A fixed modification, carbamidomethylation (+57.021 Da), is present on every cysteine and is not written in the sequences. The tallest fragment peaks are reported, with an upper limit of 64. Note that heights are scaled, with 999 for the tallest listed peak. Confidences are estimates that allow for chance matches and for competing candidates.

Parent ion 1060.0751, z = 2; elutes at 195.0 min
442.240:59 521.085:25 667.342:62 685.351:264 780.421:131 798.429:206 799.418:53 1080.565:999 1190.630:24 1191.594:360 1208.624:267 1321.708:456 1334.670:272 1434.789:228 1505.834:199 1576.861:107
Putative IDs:
#1 LTAEQAALLQPALDEISAHK (very likely)
Modified residues: none; Calculated monoisotopic mass: 2118.1321 Da; Intensity explained: 91%; Backbone bonds with an ion: 7 of 19; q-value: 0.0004; Protein: Homoserine kinase (thrB, Q88RK8); Position in protein: 158-177; Protein's organism: Pseudomonas putida
Identified fragments:
442.240 59 y4
521.085 25 n/a
667.342 62 b7-H2O
685.351 264 b7
780.421 131 b8-H2O
798.429 206 b8
799.418 53 n/a
1080.565 999 y10
1190.630 24 b12-NH3
1191.594 360 y11-NH3
1208.624 267 y11
1321.708 456 y12
1334.670 272 n/a
1434.789 228 y13
1505.834 199 y14
1576.861 107 y15

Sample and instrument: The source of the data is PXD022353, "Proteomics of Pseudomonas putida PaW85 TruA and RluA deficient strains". Organism: Pseudomonas putida KT2440. The sample: strain: PaW85 (KT2440 isogenic); material: whole cells; genotype: rluA deletion; medium: M9 glucose + casamino acids; time: mid-log phase. Cleavage enzyme: trypsin. MS used: LTQ Orbitrap XL.